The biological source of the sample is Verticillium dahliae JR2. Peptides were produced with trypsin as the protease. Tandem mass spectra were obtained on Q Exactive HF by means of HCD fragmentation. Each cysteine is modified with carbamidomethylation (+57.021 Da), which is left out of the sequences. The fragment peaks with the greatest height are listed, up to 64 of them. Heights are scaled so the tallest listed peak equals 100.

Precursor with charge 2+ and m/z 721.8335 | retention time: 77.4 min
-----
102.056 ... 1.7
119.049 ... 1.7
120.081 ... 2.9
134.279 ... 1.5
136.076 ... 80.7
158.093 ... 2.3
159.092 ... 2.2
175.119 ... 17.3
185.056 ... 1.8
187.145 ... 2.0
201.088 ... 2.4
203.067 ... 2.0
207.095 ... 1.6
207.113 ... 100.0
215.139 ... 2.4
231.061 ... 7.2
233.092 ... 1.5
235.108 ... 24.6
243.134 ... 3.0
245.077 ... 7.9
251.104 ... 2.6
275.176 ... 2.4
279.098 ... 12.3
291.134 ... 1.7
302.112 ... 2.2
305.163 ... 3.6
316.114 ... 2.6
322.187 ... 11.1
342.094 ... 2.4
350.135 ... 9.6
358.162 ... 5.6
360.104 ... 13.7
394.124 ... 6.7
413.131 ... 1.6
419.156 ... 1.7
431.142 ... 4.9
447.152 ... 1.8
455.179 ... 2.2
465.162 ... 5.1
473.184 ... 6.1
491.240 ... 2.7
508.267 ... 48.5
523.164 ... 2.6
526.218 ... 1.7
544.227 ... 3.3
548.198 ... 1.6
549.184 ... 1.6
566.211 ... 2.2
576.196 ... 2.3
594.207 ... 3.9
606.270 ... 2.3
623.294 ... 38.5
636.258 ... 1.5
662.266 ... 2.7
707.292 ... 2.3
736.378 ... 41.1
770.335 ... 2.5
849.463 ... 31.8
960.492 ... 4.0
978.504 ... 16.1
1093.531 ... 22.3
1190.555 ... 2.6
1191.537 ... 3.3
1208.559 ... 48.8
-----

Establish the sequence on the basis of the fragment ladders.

The precursor m/z of 721.8335 at charge 2+ translates to a neutral mass of 1441.652 Da.

Take water plus a proton (19.018) as the start and read the y series from the C-terminus:
y1 175.119: +156.101 = R
y2 322.187: +147.068 = F
y3 508.267: +186.080 = W
y4 623.294: +115.027 = D
y5 736.378: +113.084 = L/I
y6 849.463: +113.085 = L/I
y7 978.504: +129.041 = E
y8 1093.531: +115.027 = D
y9 1208.559: +115.028 = D
The whole peptide (MH+) lies 234.10 above the last y ion, matching a gap that could be A + Y, or F + S, or H + P

Starting from a proton (1.007), the b series reads from the N-terminus:
b2 235.108: +234.101 = a gap that could be A + Y, or F + S, or H + P
b3 350.135: +115.027 = D
b4 465.162: +115.027 = D
b5 594.207: +129.045 = E
b6 707.292: +113.085 = L/I

Together the steps give (234.101 Da)DDELLDWFR, with each open stretch written as its mass. Each L may be isoleucine.

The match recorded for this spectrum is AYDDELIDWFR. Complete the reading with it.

- AY: calculated 234.100, observed 234.101
Peptide mass: 1441.651 Da (calculated).

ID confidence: 99%
Ion assignments: 102.056 = E immonium, 120.081 = F immonium, 136.076 = Y immonium, 158.093 = y1-NH3, 159.092 = W immonium, 175.119 = y1, 203.067 = internal DD-CO, 207.113 = a2, 215.139 = internal EL-CO, 231.061 = internal DD, 235.108 = b2, 243.134 = internal EL, 245.077 = internal DE, 251.104 = internal YD-CO, 279.098 = internal YD, 302.112 = internal DW, 305.163 = y2-NH3, 322.187 = y2, 342.094 = internal DDE-H2O, 350.135 = b3, 358.162 = internal DEL, 360.104 = internal DDE, 394.124 = internal YDD, 447.152 = b4-H2O, 465.162 = b4, 473.184 = internal DDEL, 491.240 = y3-NH3, 508.267 = y3, 523.164 = internal YDDE, 566.211 = a5, 576.196 = b5-H2O, 594.207 = b5, 606.270 = y4-NH3, 623.294 = y4, 707.292 = b6, 736.378 = y5, 849.463 = y6, 960.492 = y7-H2O, 978.504 = y7, 1093.531 = y8, 1190.555 = y9-H2O, 1191.537 = y9-NH3, 1208.559 = y9